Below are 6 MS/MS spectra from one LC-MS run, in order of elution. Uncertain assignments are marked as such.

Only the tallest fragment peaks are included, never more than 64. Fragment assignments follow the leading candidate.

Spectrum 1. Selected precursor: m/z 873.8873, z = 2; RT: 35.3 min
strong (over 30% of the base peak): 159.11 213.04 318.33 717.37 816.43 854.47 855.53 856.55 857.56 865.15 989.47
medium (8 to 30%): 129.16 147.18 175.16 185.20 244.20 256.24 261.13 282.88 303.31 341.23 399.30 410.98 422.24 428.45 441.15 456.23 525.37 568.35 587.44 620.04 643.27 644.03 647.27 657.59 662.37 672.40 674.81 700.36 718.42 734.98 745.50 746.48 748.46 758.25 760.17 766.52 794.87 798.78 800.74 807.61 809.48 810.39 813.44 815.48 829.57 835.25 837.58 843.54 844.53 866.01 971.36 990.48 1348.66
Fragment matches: 989.47 (y11) | 816.43 (y17(2+)) | 855.53 (b8) | 318.33 (y3) | 159.11 (W immonium) | 865.15 (precursor-H2O(2+)) | 213.04 (b2) | 129.16 (y1-H2O) | 758.25 (b7) | 674.81 (y15(2+)) | 837.58 (b8-H2O) | 456.23 (b4) | 990.48 (y11 13C) | 399.30 (b3) | 244.20 (y2-NH3) | 1348.66 (y15) | 525.37 (b5-H2O) | 261.13 (y2) | 748.46 (y8) | 147.18 (y1) | 835.25 (y9) | 185.20 (a2)
Best candidate: DPWGSSKPGSNSGGN[Deamidated]GNK
Confidence in the match: 95%
Other possibilities: nothing close
Molecular formula: C71H107N23O29

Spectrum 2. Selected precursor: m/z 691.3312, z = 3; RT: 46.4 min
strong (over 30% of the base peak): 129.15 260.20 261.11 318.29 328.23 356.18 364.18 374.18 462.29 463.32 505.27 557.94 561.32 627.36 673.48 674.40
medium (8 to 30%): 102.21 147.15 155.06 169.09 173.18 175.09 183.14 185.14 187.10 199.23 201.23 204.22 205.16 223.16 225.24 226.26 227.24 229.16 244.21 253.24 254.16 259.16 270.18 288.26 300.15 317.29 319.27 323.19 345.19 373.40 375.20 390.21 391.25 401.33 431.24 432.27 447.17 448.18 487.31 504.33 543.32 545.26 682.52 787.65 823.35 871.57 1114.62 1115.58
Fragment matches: 557.94 (y9(2+)) | 175.09 (y1) | 871.57 (y16(2+)) | 183.14 (b2-H2O) | 401.33 (y3) | 173.18 (a2) | 201.23 (b2 or y3(2+)) | 1114.62 (y9) | 823.35 (y15(2+)) | 787.65 (y14(2+)) | 1115.58 (y9 13C) | 270.18 (y2-H2O) | 323.19 (y5(2+)) | 288.26 (y2)
Best candidate: EAEPATAASEPKEDEDIIR selected as M+1
Confidence in the match: 90%
Other possibilities: nothing close
Molecular formula: C86H139N23O36

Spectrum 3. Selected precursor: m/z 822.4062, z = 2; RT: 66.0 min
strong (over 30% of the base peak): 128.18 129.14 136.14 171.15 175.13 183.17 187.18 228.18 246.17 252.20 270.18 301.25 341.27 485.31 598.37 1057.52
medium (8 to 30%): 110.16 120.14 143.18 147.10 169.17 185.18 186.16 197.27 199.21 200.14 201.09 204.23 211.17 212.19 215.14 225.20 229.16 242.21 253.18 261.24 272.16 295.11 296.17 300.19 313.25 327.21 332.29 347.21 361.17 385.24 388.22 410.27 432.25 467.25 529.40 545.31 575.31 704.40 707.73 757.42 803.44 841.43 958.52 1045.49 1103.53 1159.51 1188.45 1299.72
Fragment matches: 228.18 (y2-H2O) | 246.17 (y2) | 175.13 (y1) | 171.15 (b2) | 300.19 (b3) | 272.16 (a3) | 143.18 (a2) | 110.16 (H immonium) | 841.43 (y7) | 120.14 (F immonium) | 575.31 (y5) | 803.44 (b8) | 361.17 (y3) | 385.24 (a4) | 1045.49 (y9) | 704.40 (y6)
Best candidate: GIELAN[Deamidated]GFHELTDAR
Confidence in the match: 70%
Other possibilities: GIELANGFHELTDAR selected as M+1 - 20%
Either deamidation, or the instrument picked a heavier isotope.

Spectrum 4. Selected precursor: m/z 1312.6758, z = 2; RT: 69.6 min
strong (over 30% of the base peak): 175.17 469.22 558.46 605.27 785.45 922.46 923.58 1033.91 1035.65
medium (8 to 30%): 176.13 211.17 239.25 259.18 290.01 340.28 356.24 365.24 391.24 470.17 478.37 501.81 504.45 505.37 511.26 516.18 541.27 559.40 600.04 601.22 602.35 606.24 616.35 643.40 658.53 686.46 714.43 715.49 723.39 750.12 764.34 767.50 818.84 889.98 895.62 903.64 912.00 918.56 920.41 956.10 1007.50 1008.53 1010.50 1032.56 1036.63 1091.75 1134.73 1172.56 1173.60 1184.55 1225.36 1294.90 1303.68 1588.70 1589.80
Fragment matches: 175.17 (y1) | 1033.91 (y19(2+)) | 558.46 (b5) | 1035.65 (b10) | 785.45 (b8) | 922.46 (b9) | 605.27 (y5) | 714.43 (b7) | 1036.63 (b10 13C) | 239.25 (b2-H2O) | 1303.68 (precursor-H2O(2+)) | 504.45 (y4) | 686.46 (a7 or y6-H2O) | 1032.56 (y9) | 606.24 (y5 13C) | 1184.55 (y22(2+)) | 1091.75 (y20(2+)) | 767.50 (b8-H2O) | 391.24 (y3) | 356.24 (b3) | 1172.56 (b11) | 918.56 (y8) | 1294.90 (y11) | 559.40 (b5 13C) | 290.01 (y2) | 1007.50 (a10) | 956.10 (y17(2+)) | 541.27 (b5-NH3) | 1173.60 (b11 13C)
Best candidate: KQVSDGVAHIHASFN[Deamidated]NTIVTITDR
Confidence in the match: 90%
Other possibilities: nothing close
Molecular formula: C113H182N34O38

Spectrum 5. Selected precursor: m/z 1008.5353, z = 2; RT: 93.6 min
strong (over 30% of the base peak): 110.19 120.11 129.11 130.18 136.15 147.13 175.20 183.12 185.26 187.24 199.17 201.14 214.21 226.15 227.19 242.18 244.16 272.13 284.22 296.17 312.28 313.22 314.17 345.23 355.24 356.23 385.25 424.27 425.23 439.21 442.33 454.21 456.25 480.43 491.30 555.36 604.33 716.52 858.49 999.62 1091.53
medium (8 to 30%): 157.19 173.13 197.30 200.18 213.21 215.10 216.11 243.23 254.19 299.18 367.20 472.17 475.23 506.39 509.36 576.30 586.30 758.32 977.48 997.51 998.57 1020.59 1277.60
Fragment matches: 242.18 (b2) | 1091.53 (y10) | 129.11 (y1-H2O) | 999.62 (precursor-H2O(2+)) | 355.24 (b3) | 491.30 (y5) | 604.33 (y6) | 555.36 (b5) | 214.21 (a2) | 456.25 (b4) | 147.13 (y1) | 1277.60 (y12) | 586.30 (y6-H2O) | 216.11 (y2-H2O) | 977.48 (y9-NH3)
Best candidate: LQLTVAIADPTAW[Dioxidation]IAEGSK
Confidence in the match: 85%
Other possibilities: nothing close
Molecular formula: C90H146N22O30

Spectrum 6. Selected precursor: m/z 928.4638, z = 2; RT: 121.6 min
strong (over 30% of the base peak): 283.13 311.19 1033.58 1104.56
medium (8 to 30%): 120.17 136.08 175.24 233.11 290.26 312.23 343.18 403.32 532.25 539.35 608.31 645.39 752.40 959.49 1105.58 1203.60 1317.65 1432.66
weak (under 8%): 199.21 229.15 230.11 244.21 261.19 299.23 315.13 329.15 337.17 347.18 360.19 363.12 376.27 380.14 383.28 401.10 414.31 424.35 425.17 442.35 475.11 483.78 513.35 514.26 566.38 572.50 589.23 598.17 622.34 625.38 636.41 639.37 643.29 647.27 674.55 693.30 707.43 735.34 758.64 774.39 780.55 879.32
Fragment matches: 1104.56 (y9) | 283.13 (a2) | 1033.58 (y8) | 311.19 (b2) | 175.24 (y1) | 959.49 (y7-NH3) | 403.32 (y3) | 1105.58 (y9 13C) | 532.25 (y4) | 645.39 (y5) | 1317.65 (y11) | 1203.60 (y10) | 120.17 (F immonium) | 1432.66 (y12) | 539.35 (b4) | 752.40 (b6) | 290.26 (y2) | 636.41 (b5-NH3) | 758.64 (y6) | 514.26 (y4-H2O) | 424.35 (b3) | 735.34 (b6-NH3) | 625.38 (a5)
Best candidate: YFLDNVAGW[Dioxidation]ILELDR
Confidence in the match: 90%
Other possibilities: nothing close
Molecular formula: C86H126N20O26

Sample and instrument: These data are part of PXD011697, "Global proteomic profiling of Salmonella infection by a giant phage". The sample: organism: Salmonella enterica serovar Typhimurium; material: cells; medium: M9CA medium with glucose. Digestion of the proteins employed trypsin. Instrument used: Orbitrap Fusion Lumos. Fragment tolerance: 0.5 m/z.